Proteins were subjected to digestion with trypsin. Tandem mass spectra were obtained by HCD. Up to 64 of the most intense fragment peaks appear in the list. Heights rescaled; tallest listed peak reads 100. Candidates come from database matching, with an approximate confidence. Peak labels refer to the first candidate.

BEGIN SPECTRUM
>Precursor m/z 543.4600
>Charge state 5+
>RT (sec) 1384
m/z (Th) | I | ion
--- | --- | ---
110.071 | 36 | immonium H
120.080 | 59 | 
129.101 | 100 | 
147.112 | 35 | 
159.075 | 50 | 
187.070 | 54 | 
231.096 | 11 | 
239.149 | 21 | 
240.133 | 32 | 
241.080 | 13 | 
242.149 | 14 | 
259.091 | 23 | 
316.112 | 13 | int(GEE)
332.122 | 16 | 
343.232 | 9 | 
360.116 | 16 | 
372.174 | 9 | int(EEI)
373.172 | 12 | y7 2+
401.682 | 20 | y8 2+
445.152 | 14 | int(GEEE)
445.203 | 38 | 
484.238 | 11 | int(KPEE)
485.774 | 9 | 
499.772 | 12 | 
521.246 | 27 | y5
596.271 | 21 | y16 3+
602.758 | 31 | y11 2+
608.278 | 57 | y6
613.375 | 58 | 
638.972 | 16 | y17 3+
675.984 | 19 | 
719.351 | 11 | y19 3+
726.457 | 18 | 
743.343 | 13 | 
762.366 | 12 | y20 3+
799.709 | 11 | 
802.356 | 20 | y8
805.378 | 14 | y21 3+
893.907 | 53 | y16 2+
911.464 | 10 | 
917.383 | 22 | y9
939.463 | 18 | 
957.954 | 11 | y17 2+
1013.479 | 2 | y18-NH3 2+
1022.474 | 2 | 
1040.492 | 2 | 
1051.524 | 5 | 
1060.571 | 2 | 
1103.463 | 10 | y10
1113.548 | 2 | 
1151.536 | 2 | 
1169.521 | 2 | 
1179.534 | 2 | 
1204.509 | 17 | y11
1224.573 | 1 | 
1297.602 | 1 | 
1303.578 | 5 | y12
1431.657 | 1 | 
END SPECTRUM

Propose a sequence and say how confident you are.
IGEEEIQKPEEKVTWDGHSGSMAR (confidence 0.99)

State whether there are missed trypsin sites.
The number of missed sites is 1: after K12.